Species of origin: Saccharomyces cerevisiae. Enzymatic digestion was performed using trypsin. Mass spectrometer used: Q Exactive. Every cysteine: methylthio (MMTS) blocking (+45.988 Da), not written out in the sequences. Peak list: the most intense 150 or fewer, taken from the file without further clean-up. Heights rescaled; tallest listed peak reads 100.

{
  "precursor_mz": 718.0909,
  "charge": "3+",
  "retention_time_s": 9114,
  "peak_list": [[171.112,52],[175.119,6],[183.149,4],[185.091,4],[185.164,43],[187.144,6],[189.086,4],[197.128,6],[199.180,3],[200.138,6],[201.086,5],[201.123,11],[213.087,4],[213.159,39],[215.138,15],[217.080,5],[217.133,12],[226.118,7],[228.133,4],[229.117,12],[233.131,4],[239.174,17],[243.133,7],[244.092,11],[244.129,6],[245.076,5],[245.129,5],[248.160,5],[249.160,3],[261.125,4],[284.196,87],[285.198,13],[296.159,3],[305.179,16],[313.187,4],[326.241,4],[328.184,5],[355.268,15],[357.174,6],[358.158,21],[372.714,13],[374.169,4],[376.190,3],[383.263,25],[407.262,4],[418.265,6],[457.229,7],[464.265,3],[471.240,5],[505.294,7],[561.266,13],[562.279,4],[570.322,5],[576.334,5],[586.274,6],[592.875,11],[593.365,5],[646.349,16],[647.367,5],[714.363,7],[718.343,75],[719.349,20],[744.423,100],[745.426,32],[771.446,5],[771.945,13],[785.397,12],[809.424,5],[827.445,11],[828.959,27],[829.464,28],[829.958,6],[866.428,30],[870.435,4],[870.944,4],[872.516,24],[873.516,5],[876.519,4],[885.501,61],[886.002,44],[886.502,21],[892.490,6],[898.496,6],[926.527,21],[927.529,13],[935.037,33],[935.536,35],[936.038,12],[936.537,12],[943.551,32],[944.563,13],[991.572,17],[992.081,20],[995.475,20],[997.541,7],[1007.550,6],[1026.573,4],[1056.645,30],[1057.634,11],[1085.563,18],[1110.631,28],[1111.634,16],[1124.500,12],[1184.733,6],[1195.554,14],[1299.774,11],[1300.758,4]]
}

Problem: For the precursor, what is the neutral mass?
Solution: Mass (neutral) 2151.251 Da, computed as (m/z − 1.00728) × 3.

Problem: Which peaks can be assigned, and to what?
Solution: y2 at 248.16, y3 at 305.18, y4 at 418.27, y5 at 505.29, y6 at 576.33, y7 at 647.37, y8 at 744.42, y8(2+) at 372.71, y9 at 872.52, y10 at 943.55, y11 at 1056.65, y12 at 1184.73, y12(2+) at 592.88, y13 at 1299.77, y15(2+) at 771.45, y16(2+) at 828.96, y17(2+) at 885.50, y18(2+) at 935.04, y19(2+) at 991.57, b2 at 171.11, b3 at 284.20, b4 at 383.26, y4-NH3(2+) at 201.12, y10-NH3 at 926.53, b6-H2O at 593.37, a4 at 355.27, int IV-CO at 185.16, int AK at 200.14, int IV at 213.16, int EI-CO at 215.14, int DE-CO at 217.08, int LD at 229.12, int EI at 243.13, int DK at 244.13, int DE at 245.08, int IIV at 326.24, int VLD at 328.18, int LDE at 358.16, int VLDE at 457.23, int LDEI at 471.24, b3 M+1 at 285.20, y8 M+1 at 745.43, y16(2+) M+1 at 829.46, y16(2+) M+2 at 829.96, y9 M+1 at 873.52, y17(2+) M+1 at 886.00, y17(2+) M+2 at 886.50, y10-NH3 M+1 at 927.53, y18(2+) M+1 at 935.54, y18(2+) M+2 at 936.04, y18(2+) M+3 at 936.54, y19(2+) M+1 at 992.08

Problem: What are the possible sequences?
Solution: GIIVLDEIDKLAKPAASIGTK [secure, 99%]

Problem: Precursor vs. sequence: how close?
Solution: m/z calculated: 718.0911. Resulting error: -0.3 ppm.

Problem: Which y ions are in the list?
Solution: y2, y3, y4, y5, y6, y7, y8, y9, y10, y11, y12, y13, y15, y16, y17, y18 and y19.